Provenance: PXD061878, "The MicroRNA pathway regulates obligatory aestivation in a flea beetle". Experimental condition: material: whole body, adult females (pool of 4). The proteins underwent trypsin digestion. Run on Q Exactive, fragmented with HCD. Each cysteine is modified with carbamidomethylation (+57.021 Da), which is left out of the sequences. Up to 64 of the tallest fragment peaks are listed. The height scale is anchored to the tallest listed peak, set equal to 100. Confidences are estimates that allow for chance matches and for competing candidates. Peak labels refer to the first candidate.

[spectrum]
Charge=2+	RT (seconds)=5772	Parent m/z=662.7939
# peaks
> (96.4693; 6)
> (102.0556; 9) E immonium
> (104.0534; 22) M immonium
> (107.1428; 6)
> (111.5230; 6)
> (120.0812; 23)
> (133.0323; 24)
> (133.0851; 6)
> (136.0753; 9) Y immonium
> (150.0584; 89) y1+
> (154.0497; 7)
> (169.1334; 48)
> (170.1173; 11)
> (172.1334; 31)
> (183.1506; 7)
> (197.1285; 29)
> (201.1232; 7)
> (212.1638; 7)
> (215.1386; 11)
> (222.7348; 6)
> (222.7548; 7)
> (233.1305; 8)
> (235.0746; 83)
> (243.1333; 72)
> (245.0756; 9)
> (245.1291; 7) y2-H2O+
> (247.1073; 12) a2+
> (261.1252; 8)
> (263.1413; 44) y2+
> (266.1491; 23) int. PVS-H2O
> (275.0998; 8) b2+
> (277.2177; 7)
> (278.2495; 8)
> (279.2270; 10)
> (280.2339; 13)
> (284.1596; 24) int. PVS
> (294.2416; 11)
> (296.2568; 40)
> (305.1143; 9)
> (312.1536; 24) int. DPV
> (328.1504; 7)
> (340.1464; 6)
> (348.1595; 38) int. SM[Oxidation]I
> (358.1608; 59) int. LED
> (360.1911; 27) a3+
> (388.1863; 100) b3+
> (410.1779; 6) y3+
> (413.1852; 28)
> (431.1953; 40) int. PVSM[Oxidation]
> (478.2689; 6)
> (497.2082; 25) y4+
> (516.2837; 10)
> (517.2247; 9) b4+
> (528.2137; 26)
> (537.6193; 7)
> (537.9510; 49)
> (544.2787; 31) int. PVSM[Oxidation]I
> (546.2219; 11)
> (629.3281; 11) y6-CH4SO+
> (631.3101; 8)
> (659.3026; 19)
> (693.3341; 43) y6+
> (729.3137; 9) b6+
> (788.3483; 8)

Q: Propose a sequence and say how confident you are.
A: [Gln->pyro-Glu]-QYLEDPVSM[Oxidation]IM
How sure: 99%
Alternatives: nothing close

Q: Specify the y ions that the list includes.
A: y1, y2, y3, y4 and y6.

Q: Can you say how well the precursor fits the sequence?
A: The m/z calculates to 662.7936, so the error is +0.4 ppm.